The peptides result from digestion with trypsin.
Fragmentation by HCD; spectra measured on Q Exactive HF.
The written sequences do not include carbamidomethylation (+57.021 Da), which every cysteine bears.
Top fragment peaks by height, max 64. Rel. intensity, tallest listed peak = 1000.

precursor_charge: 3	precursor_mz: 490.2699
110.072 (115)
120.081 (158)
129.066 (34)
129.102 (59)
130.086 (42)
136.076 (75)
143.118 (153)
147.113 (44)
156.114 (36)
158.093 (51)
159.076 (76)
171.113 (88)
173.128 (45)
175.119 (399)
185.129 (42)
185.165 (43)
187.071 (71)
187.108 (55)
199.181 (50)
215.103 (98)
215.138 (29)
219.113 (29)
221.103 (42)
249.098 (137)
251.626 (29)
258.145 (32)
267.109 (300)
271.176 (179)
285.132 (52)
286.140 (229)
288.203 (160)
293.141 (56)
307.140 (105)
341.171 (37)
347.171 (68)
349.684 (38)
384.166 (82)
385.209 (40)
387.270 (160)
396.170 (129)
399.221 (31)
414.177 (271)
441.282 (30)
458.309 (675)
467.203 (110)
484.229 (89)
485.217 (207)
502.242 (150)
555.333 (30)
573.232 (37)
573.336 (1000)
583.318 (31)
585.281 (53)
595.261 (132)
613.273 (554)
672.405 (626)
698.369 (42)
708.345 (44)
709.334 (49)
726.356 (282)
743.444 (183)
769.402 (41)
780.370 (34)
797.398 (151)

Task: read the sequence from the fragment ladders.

The uncharged mass of the precursor at m/z 490.2699 (3+) is 1467.788 Da.

We read the y series from the C-terminus, starting from water plus a proton (19.018):
y1 175.119: +156.101 = R
y2 288.203: +113.084 = L/I
y3 387.270: +99.067 = V
y4 458.309: +71.039 = A
y5 573.336: +115.027 = D
y6 672.405: +99.069 = V
y7 743.444: +71.039 = A
Delta (MH+ - last y): 725.35 = a gap (residues unknown)

Start at 1.007 (a proton) and follow the b series from the N-terminus:
b2 267.109: +266.102 = a gap that may be E + H (this step gives no order)
b3 414.177: +147.068 = F
b4 485.217: +71.040 = A
b5 613.273: +128.056 = Q
b6 726.356: +113.083 = L/I
b7 797.398: +71.042 = A

These singly charged ions give only part of the sequence: [266.102 Da]FAQLAVDAVLR. L is written for L/I.

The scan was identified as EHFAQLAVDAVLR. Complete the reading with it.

EH weighs 266.102, for the gap of 266.102.
Whole peptide: calculated 1467.783 Da, measured 1467.788.

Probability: 0.99
Assignments:
175.119 y1
288.203 y2
387.270 y3
458.309 y4
573.336 y5
672.405 y6
743.444 y7
267.109 b2
414.177 b3
485.217 b4
613.273 b5
307.140 b5++
726.356 b6
797.398 b7
158.093 y1-NH3
271.176 y2-NH3
441.282 y4-NH3
249.098 b2-H2O
396.170 b3-H2O
467.203 b4-H2O
595.261 b5-H2O
708.345 b6-H2O
709.334 b6-NH3
780.370 b7-NH3
585.281 a5
769.402 a7
143.118 internal-AV-CO
159.076 internal-DA-CO
171.113 internal-AV
185.129 internal-LA
187.071 internal-DA
187.108 internal-VD-CO
215.103 internal-VD
219.113 internal-FA
286.140 internal-AVD
347.171 internal-FAQ
385.209 internal-VDAV
399.221 internal-LAVD
484.229 internal-HFAQ
110.072 Imm-H
120.081 Imm-F